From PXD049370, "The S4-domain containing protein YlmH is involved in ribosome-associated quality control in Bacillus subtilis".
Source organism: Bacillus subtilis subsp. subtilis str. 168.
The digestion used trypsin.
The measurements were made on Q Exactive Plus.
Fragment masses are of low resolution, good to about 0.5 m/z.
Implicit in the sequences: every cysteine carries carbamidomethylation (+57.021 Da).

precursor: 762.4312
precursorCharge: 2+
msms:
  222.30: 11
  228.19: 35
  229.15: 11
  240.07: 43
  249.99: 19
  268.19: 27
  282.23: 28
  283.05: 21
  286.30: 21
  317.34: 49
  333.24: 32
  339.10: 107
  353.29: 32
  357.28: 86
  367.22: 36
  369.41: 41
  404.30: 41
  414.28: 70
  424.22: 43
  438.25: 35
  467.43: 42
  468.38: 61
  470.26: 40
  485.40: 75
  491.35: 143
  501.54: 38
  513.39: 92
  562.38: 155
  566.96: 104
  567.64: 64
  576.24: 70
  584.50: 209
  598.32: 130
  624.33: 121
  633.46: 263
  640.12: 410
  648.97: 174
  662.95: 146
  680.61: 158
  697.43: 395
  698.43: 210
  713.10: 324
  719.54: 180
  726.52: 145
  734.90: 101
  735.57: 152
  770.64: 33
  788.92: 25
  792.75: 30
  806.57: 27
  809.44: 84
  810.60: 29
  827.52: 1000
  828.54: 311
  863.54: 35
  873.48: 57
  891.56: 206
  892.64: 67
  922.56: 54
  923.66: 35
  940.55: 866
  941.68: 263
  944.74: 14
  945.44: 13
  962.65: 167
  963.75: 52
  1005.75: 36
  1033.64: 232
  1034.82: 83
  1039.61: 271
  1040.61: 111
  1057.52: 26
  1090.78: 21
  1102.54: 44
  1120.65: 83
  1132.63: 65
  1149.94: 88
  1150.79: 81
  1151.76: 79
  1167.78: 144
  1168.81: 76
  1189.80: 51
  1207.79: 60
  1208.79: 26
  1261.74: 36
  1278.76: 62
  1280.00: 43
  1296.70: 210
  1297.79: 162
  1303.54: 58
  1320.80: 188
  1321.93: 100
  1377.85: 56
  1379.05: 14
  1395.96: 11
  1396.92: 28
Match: VKEQVIGHAASSLGK (high)
Mods: none; Chemical formula: C66H114N20O21; Monoisotopic mass: 1522.8467 Da; Error: +0.7 ppm; From protein: Putative endonuclease MutS2 (mutSB, P94545); Observed mass: 1522.848 Da; Stretches of unproven order: G7-H8
Peaks accounted for:
228.19 b2
357.28 b3
404.30 y4
414.28 y9++
467.43 b4-H2O
468.38 b4-NH3
485.40 b4
491.35 y5
562.38 y6
584.50 b5 or y12++
633.46 y7
640.12 y13-H2O++
648.97 y13++
697.43 b6
698.43 b6 iso1
713.10 y14++
726.52 a7
809.44 y9-H2O
810.60 y9-H2O iso1
827.52 y9
828.54 y9 iso1
863.54 a8
873.48 b8-H2O
891.56 b8
892.64 b8 iso1
922.56 y10-H2O
923.66 y10-H2O iso1
940.55 y10
941.68 y10 iso1
962.65 b9
963.75 b9 iso1
1033.64 b10
1034.82 b10 iso1
1039.61 y11
1040.61 y11 iso1
1120.65 b11
1167.78 y12
1168.81 y12 iso1
1189.80 b12-H2O
1207.79 b12
1208.79 b12 iso1
1278.76 y13-H2O
1296.70 y13
1297.79 y13 iso1
1320.80 b13
1321.93 b13 iso1
1377.85 b14